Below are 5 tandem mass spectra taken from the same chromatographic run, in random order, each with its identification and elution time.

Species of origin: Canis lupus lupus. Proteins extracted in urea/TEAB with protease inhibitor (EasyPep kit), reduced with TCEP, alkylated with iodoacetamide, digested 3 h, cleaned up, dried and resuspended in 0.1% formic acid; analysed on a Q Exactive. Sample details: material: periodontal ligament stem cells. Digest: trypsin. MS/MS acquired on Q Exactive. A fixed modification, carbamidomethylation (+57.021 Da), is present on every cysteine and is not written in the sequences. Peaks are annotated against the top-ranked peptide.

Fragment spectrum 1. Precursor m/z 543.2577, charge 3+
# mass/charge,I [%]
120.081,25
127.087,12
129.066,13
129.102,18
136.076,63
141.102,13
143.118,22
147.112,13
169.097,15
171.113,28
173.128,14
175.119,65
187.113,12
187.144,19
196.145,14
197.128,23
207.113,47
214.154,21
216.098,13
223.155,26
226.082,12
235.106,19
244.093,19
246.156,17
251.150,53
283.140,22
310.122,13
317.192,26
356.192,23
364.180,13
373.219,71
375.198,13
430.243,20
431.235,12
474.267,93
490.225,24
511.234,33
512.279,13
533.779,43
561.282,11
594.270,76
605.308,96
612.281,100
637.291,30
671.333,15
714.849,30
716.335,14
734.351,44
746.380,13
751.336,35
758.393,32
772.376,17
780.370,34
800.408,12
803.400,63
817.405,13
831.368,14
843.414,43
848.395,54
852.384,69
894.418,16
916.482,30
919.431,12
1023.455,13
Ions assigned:
141.102: internal PA-CO
169.097: internal PA
175.119: y1
187.113: y3^2
216.098: internal NE-CO
223.155: a2
226.082: internal NE-H2O
244.093: internal NE
251.150: b2
283.140: internal PAN
356.192: y3-NH3
364.180: b3-H2O
373.219: y3
474.267: y4
511.234: b4
594.270: b5-H2O
605.308: y5
612.281: b5
716.335: y6-H2O
734.351: y6
780.370: b7
831.368: y7-NH3
848.395: y7
894.418: b8
919.431: y8
1023.455: b9
Peptide call: HLMETPANEMTPTR
Posterior probability: 99%
RT: 12.9 min

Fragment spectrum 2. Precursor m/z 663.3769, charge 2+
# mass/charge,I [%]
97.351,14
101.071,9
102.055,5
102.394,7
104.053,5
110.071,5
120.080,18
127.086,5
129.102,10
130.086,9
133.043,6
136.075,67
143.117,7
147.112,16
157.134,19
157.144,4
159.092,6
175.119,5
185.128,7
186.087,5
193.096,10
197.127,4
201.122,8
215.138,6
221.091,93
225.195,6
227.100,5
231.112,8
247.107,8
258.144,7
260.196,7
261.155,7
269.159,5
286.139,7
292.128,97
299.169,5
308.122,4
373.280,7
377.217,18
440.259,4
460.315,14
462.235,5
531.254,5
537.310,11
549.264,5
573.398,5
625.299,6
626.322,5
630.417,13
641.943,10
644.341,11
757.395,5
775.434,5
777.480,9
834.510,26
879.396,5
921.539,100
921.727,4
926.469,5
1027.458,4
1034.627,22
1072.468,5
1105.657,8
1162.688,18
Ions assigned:
120.080: immonium F
129.102: y1-H2O
130.086: y1-NH3
136.075: immonium Y
147.112: y1
157.134: internal AI-CO
185.128: internal AI
193.096: a2
201.122: internal IS
221.091: b2
258.144: internal ISG
260.196: y2
292.128: b3
373.280: y3
460.315: y4
531.254: b6-H2O
549.264: b6
573.398: y5
630.417: y6
777.480: y7
834.510: y8
921.539: y9
1034.627: y10
1105.657: y11
1162.688: y12
Peptide call: YGAISGFGLSLIK
Posterior probability: 99%
RT: 49.2 min

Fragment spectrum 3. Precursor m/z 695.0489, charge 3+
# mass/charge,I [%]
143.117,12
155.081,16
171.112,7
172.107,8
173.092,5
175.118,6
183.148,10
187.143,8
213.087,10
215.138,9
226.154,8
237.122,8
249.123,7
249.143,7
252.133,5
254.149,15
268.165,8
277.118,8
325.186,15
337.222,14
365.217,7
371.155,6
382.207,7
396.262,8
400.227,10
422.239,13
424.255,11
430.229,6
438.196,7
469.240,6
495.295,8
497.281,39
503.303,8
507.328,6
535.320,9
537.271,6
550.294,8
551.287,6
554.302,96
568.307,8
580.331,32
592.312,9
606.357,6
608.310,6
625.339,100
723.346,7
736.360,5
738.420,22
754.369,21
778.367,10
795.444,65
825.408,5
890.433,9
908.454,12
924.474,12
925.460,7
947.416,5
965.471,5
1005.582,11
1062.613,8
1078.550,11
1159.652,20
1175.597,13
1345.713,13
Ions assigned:
143.117: a2
155.081: internal PG
171.112: b2
175.118: y1
249.143: y5^2
252.133: internal PGP
254.149: internal PGV
268.165: b3
325.186: b4
365.217: internal PGPL
382.207: internal PGVAG
396.262: a5
400.227: y4
422.239: internal PGPLG
424.255: b5
469.240: internal PGVAGS
495.295: b6
497.281: y5
535.320: internal PGPLGI
537.271: y6-NH3
554.302: y6
580.331: y13^2
608.310: y7-NH3
625.339: y7
924.474: b11
1005.582: y11
1078.550: b13
1159.652: y13
1175.597: b14
1345.713: b16
Peptide call: GLPGVAGSVGEPGPLGIAGPPGAR
Posterior probability: 99%
RT: 40.3 min

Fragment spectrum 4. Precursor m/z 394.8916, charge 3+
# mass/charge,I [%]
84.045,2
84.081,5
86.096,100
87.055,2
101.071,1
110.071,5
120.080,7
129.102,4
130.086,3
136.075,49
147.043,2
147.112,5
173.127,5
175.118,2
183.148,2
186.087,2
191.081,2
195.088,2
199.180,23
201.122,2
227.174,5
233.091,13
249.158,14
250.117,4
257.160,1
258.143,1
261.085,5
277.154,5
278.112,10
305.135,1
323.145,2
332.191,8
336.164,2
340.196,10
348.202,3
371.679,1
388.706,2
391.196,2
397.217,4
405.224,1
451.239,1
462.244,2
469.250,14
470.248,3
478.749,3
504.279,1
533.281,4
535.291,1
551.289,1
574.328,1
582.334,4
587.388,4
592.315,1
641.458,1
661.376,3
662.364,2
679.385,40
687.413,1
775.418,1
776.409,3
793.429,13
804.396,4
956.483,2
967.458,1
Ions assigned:
84.045: immonium Q-NH3
84.081: immonium K-NH3
86.096: immonium L/I
87.055: immonium N
101.071: immonium Q
110.071: immonium H
129.102: y1-H2O
130.086: y1-NH3
136.075: immonium Y
147.112: y1
186.087: internal GQ
195.088: internal HG
199.180: a2
227.174: b2
249.158: internal LY-CO
250.117: internal YN-CO
257.160: y2-H2O
258.143: y2-NH3
277.154: internal LY
278.112: internal YN
323.145: internal HGQ
332.191: y3
340.196: y6^2
348.202: internal PLH
388.706: y7-NH3^2
391.196: internal LYN
397.217: y7^2
405.224: internal PLHG
451.239: y4-H2O
462.244: internal NPLH
469.250: y4
478.749: y8^2
504.279: b4
533.281: internal PLHGQ
535.291: y9^2
582.334: y5
662.364: y6-NH3
679.385: y6
793.429: y7
956.483: y8
Peptide call: ILYNPLHGQK
Posterior probability: 99%
RT: 13.1 min

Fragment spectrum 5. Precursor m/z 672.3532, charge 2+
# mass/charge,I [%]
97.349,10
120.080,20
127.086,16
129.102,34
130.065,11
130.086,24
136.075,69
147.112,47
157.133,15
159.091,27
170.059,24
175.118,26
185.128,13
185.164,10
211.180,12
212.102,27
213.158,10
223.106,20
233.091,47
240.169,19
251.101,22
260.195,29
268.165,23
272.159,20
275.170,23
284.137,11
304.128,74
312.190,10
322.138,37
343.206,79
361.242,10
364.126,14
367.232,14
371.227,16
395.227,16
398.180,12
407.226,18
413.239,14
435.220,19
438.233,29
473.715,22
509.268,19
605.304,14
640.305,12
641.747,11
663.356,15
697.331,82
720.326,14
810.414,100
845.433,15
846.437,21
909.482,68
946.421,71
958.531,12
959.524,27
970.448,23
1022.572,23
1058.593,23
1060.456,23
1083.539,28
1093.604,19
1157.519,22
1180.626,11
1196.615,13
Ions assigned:
129.102: y1-H2O
130.086: y1-NH3
136.075: immonium Y
147.112: y1
157.133: internal AL-CO
185.128: internal AL
185.164: internal LV-CO
213.158: internal LV
223.106: a2
233.091: b2-H2O
251.101: b2
272.159: internal SAL
275.170: y3
304.128: b3-H2O
322.138: b3
371.227: internal SALV
407.226: a4
435.220: b4
438.233: y4
509.268: y5
640.305: y6
697.331: y7
810.414: y8
909.482: y9
1022.572: y10
1093.604: y11
1180.626: y12
Peptide call: YSALVLGMAYGAK
Posterior probability: 99%
RT: 31.8 min